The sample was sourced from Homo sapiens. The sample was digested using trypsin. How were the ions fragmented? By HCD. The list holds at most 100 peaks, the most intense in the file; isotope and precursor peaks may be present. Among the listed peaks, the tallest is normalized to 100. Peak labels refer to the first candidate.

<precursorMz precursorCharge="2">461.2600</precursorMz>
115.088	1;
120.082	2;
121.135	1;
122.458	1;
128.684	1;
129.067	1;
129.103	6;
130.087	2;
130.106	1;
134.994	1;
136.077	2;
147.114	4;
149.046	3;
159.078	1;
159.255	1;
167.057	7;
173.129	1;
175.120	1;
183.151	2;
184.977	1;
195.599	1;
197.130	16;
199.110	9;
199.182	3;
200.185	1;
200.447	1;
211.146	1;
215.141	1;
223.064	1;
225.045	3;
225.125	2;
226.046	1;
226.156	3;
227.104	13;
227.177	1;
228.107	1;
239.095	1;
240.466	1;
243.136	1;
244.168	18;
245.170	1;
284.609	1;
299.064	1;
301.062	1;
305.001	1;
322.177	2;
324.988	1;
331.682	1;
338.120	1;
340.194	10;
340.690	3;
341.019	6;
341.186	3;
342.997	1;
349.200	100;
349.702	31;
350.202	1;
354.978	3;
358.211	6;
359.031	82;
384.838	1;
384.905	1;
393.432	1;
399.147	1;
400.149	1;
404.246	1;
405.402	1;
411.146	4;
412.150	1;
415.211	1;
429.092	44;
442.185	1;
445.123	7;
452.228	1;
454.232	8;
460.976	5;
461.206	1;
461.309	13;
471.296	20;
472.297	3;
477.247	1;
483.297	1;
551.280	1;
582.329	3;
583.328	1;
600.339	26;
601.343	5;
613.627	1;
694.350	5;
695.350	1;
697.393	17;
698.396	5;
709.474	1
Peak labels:
- y1+ +K, 147.114
- y2+ +P, 244.168
- y3+ +N, 358.211
- y4+ +L, 471.296
- y5+ +E, 600.339
- y6+ +P, 697.393
- y6++, 349.200
- b2+ +[Gln->pyro-Glu]-QL, 225.125
- b3+ +P, 322.177
- y1-H2O+, 129.103
- y1-NH3+, 130.087
- y2-H2O+, 226.156
- y3-NH3+, 341.186
- y5-H2O+, 582.329
- y6-H2O++, 340.194
- y6-NH3++, 340.690
- a2+, 197.130
- int(LP-CO), 183.151
- int(PE-CO), 199.110
- int(LP), 211.146
- int(EL-CO), 215.141
- int(PE), 227.104
- int(EL), 243.136
- int(PELN), 454.232
- y1-H2O+ iso1, 130.106
- int(PE) iso1, 228.107
- y2+ iso1, 245.170
- y6++ iso1, 349.702
- y6++ iso2, 350.202
- y4+ iso1, 472.297
- y5-H2O+ iso1, 583.328
- y5+ iso1, 601.343
- y6+ iso1, 698.396
Candidate: [Gln->pyro-Glu]-QLPELNPK
P(correct): 99%
Mods: cyclisation to pyroglutamate on the N-terminus
Chemical formula: C42H68N10O13
Monoisotopic mass: 920.4967 Da
Explained intensity: 58%
Bonds covered: 6 of 7
From protein: HEAT repeat-containing protein 5A (HEATR5A, Q86XA9)
Order not shown by the fragments: Q1-L2